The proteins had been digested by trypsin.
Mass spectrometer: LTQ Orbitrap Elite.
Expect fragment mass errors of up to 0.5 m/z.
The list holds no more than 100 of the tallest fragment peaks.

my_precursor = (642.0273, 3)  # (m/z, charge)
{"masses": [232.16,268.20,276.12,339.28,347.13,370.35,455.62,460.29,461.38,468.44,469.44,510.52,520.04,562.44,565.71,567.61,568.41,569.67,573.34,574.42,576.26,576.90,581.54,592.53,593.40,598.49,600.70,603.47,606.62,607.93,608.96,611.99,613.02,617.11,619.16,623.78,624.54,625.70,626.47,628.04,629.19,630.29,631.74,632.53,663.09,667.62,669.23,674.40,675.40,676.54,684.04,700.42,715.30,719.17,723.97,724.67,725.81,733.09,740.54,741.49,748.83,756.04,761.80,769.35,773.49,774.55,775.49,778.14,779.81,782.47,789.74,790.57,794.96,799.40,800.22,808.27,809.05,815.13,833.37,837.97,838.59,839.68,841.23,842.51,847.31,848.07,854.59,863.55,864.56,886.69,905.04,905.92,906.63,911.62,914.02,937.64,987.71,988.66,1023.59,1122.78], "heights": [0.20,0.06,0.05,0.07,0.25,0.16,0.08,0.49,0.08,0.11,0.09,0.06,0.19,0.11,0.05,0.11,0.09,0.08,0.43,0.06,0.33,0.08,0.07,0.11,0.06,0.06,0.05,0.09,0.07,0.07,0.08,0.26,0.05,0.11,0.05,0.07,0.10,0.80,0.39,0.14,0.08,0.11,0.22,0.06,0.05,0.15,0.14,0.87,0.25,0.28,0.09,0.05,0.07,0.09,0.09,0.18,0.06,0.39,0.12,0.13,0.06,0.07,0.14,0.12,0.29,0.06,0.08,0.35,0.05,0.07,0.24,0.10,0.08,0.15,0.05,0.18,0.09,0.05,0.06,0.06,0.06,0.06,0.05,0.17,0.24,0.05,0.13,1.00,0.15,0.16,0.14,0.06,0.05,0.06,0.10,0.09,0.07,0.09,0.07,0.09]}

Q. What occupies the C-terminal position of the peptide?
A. Arginine, R.

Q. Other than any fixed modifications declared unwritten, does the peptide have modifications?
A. Yes, it bears carbamidomethylation on C7.

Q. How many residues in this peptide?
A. It contains 18 residues.

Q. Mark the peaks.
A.
- y2, 232.16
- y3, 347.13
- b3, 370.35
- y4, 460.29
- y4+i, 461.38
- b10^2, 520.04
- y5, 573.34
- y5+i, 574.42
- b11^2, 576.26
- y11^2, 592.53
- b12^2, 625.70
- y6, 674.40
- y6+i, 675.40
- b13^2, 676.54
- b14-H2O^2, 723.97
- b14^2, 733.09
- b7, 741.49
- y7, 773.49
- y7+i, 774.55
- y15^2, 778.14
- b15^2, 789.74
- b16^2, 847.31
- y8, 886.69
- b9, 937.64
- y9, 987.71

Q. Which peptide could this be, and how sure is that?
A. LKQPGGC[+57.0215]PVTLVTLLDGR, 0.99

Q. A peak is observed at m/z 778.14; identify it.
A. Ion: y15^2. m/z: 778.14. Corresponds to the last 15 residues (PGGCPVTLVTLLDGR), charge 2+.